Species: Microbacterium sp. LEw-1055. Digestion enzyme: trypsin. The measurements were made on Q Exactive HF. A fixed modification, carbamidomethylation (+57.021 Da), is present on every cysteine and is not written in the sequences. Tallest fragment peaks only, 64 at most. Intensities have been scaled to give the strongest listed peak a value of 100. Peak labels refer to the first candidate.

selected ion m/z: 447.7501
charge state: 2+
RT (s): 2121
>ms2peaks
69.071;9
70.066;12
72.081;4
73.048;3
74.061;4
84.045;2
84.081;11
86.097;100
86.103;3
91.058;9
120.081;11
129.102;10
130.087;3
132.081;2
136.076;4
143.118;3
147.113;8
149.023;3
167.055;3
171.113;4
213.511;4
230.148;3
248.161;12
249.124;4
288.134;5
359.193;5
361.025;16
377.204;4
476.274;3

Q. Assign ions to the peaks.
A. 147.113 is y_1, 248.161 is y_2, 377.204 is y_3, 476.274 is y_4, 171.113 is b_2, 129.102 is y_1-H2O, 130.087 is y_1-NH3, 230.148 is y_2-H2O, 359.193 is y_3-H2O, 143.118 is a_2, 249.124 is internal-TF, 72.081 is immonium V, 74.061 is immonium T, 84.045 is immonium E-H2O, 84.081 is immonium K-NH3, 86.097 is immonium L/I, 120.081 is immonium F

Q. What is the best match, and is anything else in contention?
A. IGTFVETK
Reliability: firm